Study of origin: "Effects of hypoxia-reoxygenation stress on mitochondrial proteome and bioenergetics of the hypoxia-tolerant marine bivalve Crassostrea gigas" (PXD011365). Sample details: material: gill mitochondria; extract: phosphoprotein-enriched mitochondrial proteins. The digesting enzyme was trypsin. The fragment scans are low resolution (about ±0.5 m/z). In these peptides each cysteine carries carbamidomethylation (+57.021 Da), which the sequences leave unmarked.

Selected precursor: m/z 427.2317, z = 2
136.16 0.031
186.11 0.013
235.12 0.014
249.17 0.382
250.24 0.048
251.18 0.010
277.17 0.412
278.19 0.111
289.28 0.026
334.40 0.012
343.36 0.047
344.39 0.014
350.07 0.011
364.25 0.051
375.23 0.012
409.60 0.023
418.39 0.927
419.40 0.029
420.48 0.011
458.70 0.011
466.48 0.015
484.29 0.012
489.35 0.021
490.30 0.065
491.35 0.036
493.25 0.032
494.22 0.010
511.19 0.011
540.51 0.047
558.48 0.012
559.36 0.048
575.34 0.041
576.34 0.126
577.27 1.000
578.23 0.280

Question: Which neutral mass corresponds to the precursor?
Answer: The neutral mass is 852.449 Da, from (m/z − 1.00728) × 2.

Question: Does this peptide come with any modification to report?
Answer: None to report.

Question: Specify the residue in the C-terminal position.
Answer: Arginine (R).

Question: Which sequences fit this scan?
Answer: YLSFPAR (fairly high)

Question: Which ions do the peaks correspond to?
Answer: 249.17 -> a2 | 277.17 -> b2 | 289.28 -> y5++ | 343.36 -> y3 | 364.25 -> b3 | 418.39 -> p-H2O++ | 490.30 -> y4 | 493.25 -> b4-H2O | 494.22 -> b4-H2O 13C | 559.36 -> y5-H2O | 577.27 -> y5 | 578.23 -> y5 13C

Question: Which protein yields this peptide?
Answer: SHSP domain-containing protein (A0A8W8IZC7), residues 81 to 87; it is shared, with other genes numbering 2.

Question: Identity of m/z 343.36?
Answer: mz=343.36; ion=y3; description=the last 3 residues (PAR), charge 1+

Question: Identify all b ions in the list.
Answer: b2 and b3.